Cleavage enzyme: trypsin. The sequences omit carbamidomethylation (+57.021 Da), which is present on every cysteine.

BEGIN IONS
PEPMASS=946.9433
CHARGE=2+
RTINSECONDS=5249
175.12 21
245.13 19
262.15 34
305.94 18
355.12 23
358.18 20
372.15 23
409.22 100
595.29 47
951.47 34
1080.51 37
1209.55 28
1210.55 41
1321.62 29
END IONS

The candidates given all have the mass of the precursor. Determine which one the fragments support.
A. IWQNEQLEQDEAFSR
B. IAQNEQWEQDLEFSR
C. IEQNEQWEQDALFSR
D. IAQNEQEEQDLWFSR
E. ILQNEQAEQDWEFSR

Answer: D
The matched b and y ions number 3 for A, 4 for B, 3 for C, 7 for D and 3 for E.

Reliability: almost certain
Peak labels:
| m/z | ion |
|---|---|
| 175.12 | y(1) |
| 262.15 | y(2) |
| 409.22 | y(3) |
| 595.29 | y(4) |
| 951.47 | y(7) |
| 1080.51 | y(8) |
| 1209.55 | y(9) |
| 245.13 | y(2)-17 |
| 372.15 | int QNE |
| 1210.55 | y(9)+i |